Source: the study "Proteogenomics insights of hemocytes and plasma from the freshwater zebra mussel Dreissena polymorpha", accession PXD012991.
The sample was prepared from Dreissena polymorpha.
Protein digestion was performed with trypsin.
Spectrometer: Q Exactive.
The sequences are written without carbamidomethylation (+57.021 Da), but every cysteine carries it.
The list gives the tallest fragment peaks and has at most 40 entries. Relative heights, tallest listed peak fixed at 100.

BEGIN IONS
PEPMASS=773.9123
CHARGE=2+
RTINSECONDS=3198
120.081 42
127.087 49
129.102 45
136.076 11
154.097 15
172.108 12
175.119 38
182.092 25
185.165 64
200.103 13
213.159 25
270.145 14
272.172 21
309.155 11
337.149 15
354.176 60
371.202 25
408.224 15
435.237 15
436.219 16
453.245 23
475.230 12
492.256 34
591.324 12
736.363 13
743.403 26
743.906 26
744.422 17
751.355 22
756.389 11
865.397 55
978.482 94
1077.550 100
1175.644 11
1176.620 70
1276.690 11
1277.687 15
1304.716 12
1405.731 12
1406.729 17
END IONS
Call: QAK(+43.01)VVLNCVGPYR
Assignment confidence: good
Not ruled out: nothing close
Modified residues: carbamylation on K3
Theoretical neutral mass: 1545.8086 Da
Mass error: +0.9 ppm
Explained intensity: 63%
Cleavages seen: 10 of 12
Protein: Saccharopine dehydrogenase NADP binding domain-containing protein (DPMN_088343, A0A9D4KTX7)
Location: 84-96
Organism: Dreissena polymorpha
Order not shown by the fragments: Q1-A2, P11-Y12
Peak labels: immonium Y (136.076) | a2 (172.108) | y1 (175.119) | b2-H2O (182.092) | int(VL-CO) (185.165) | b2 (200.103) | int(VL) (213.159) | b3-NH3 (354.176) | b3 (371.202) | y3 (435.237) | b4-NH3 (453.245) | y4-NH3 (475.230) | y4 (492.256) | y5 (591.324) | y6 (751.355) | y7 (865.397) | y8 (978.482) | y9 (1077.550) | y10 (1176.620)